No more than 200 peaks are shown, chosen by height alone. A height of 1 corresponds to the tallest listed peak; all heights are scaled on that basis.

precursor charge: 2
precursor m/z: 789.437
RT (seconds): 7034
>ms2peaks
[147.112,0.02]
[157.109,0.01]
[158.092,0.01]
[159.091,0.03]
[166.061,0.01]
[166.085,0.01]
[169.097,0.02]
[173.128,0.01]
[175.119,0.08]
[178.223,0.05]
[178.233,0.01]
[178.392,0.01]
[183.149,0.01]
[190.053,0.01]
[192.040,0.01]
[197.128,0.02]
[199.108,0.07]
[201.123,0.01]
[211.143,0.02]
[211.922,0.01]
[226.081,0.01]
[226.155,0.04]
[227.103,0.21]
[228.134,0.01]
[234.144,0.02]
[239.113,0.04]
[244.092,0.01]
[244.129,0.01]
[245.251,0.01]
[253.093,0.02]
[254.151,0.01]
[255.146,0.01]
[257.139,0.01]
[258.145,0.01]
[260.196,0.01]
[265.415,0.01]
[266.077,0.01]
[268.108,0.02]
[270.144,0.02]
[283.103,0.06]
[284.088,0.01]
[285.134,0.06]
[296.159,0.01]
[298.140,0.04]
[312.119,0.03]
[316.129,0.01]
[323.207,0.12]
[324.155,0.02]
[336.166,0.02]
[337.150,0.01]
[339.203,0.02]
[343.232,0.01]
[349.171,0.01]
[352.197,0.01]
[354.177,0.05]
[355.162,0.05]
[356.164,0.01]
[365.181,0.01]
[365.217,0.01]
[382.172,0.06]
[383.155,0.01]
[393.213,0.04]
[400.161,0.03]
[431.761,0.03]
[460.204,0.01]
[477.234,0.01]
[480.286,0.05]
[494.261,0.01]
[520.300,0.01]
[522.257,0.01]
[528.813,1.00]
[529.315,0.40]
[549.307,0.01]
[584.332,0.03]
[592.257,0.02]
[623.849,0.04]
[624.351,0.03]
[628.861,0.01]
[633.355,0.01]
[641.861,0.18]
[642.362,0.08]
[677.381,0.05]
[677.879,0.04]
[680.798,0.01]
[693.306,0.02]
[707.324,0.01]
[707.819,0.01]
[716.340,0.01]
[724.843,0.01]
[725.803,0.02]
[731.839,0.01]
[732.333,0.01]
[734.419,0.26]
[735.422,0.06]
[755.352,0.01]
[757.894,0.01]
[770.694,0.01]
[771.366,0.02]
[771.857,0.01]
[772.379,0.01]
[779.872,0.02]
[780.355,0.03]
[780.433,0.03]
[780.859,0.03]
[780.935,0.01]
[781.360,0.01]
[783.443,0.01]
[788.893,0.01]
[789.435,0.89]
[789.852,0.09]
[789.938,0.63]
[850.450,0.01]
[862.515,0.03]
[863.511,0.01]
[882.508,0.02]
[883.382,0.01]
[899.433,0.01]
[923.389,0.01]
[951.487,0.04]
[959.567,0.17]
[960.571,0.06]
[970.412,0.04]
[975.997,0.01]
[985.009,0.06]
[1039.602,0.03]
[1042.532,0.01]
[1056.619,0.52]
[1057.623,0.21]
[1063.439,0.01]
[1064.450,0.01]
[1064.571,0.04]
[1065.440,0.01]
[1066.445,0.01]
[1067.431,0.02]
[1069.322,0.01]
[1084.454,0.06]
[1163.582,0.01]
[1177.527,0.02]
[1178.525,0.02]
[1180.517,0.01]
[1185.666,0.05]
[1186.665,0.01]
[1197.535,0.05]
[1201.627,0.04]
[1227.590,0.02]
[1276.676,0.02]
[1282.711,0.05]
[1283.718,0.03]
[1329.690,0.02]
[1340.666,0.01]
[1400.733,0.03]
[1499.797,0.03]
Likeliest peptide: (pyro)-QIAPEPPKPYSLVR - very strong
Modifications: cyclisation to pyroglutamate on the N-terminus
Elemental formula: C74H116N18O20
Intensity explained: 75%
Backbone bonds with an ion: 8 of 13
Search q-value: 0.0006
Residues whose order the peaks leave open: Q1-I2, P9-V13
Interpreted peaks: 175.119: y1 +R, 734.419: y6, 862.515: y7 +K, 431.761: y7++, 959.567: y8 +P, 480.286: y8++, 1056.619: y9 +P, 528.813: y9++, 1185.666: y10 +E, 1282.711: y11 +P, 641.861: y11++, 677.381: y12++ +A, 296.159: b3 +(pyro)-QIA, 393.213: b4 +P, 522.257: b5 +E, 157.109: y1-H2O, 158.092: y1-NH3, 1039.602: y9-NH3, 520.300: y9-NH3++, 584.332: y10-H2O++, 197.128: a2, 365.217: a4, 494.261: a5, 780.433: prec-H2O++, 789.435: prec++, 169.097: AP internal, 173.128: SL-CO internal, 199.108: PE-CO internal, 201.123: SL internal, 226.155: PK internal, 227.103: PE internal, 298.140: APE internal, 323.207: PPK internal, 324.155: PEP internal, 549.307: PEPPK internal, 529.315: y9++ isotope, 642.362: y11++ isotope, 677.879: y12++ isotope, 735.422: y6 isotope, 780.935: prec-H2O++ isotope, 789.938: prec++ isotope, 863.511: y7 isotope, 960.571: y8 isotope, 1057.623: y9 isotope, 1186.665: y10 isotope, 1283.718: y11 isotope

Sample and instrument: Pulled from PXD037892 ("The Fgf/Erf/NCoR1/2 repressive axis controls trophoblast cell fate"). Derived from Mus musculus. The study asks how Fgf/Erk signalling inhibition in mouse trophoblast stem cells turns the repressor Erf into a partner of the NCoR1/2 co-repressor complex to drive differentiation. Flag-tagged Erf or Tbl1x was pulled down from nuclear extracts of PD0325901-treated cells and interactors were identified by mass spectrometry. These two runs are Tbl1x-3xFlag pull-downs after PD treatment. Sample conditions: strain: TSGFP trophoblast stem cell line; material: trophoblast stem cells; genotype: Tbl1x-3xFlag overexpression; treatment: PD0325901; dose: 3 µM; extract: anti-FLAG co-immunoprecipitation of nuclear extract, on-bead digest; method: Orbitrap Fusion Lumos. The peptides result from digestion with trypsin. Precursor fragmentation: HCD.